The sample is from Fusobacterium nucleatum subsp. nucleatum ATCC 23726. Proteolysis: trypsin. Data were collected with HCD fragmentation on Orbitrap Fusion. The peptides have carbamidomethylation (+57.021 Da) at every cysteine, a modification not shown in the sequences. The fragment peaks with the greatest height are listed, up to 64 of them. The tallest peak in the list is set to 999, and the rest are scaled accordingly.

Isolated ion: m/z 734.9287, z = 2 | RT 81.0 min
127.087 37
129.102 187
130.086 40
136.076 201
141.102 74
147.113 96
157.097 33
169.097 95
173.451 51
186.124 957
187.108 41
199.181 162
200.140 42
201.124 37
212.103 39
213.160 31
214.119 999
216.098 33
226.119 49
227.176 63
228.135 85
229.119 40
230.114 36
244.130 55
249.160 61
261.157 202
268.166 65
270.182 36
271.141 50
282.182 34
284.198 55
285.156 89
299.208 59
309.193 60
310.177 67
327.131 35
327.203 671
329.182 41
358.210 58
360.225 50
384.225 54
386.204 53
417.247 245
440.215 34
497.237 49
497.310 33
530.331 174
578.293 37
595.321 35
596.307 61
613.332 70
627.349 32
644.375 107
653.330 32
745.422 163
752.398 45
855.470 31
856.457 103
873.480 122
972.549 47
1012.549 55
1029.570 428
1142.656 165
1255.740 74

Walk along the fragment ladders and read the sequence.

Precursor m/z 734.9287, charge 2+, neutral mass 1467.843 Da.

From the C-terminus, the y series, with water plus one proton (19.018) as its origin:
y1 147.113: +128.095 = K
y2 261.157: +114.044 = N
y3 360.225: +99.068 = V
y4 417.247: +57.022 = G
y5 530.331: +113.084 = L/I
y6 644.375: +114.044 = N
y7 745.422: +101.047 = T
y8 873.480: +128.058 = Q
y9 972.549: +99.069 = V
y10 1029.570: +57.021 = G
y11 1142.656: +113.086 = L/I
y12 1255.740: +113.084 = L/I
Whole peptide (MH+) minus the last y ion: 213.11 = perhaps G + R, or N + V (order unknown)

Take a proton (1.007) as the start and read the b series from the N-terminus:
b2 214.119: +213.112 = perhaps G + R, or N + V (order unknown)
b3 327.203: +113.084 = L/I
b5 497.310: +170.107 = perhaps A + V, or G + L/I (order unknown)

Putting the steps together: [213.112]LLGVQTNLGVNK. This is not a full sequence. L = Leu or Ile.

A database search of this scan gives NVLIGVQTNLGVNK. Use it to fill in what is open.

213.112 = NV (calculated 213.111)
Whole peptide: calculated 1467.841 Da, measured 1467.843.

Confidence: 0.99
What each peak is: 129.102 -> y1-H2O | 130.086 -> y1-NH3 | 147.113 -> y1 | 157.097 -> internal GV | 186.124 -> a2 | 199.181 -> internal LI-CO | 200.140 -> internal VQ-CO | 212.103 -> internal QT-H2O | 213.160 -> internal VL | 214.119 -> b2 | 216.098 -> internal TN | 227.176 -> internal LI | 228.135 -> internal VQ | 230.114 -> internal QT | 244.130 -> y2-NH3 | 261.157 -> y2 | 270.182 -> internal IGV | 271.141 -> internal GVN | 284.198 -> internal LIG | 285.156 -> internal GVQ | 299.208 -> a3 | 309.193 -> b3-H2O | 310.177 -> b3-NH3 | 327.203 -> b3 | 329.182 -> internal VQT | 360.225 -> y3 | 384.225 -> internal NLGV | 386.204 -> internal GVQT | 417.247 -> y4 | 497.310 -> b5 | 530.331 -> y5 | 627.349 -> y6-NH3 | 644.375 -> y6 | 745.422 -> y7 | 855.470 -> y8-H2O | 856.457 -> y8-NH3 | 873.480 -> y8 | 972.549 -> y9 | 1012.549 -> y10-NH3 | 1029.570 -> y10 | 1142.656 -> y11 | 1255.740 -> y12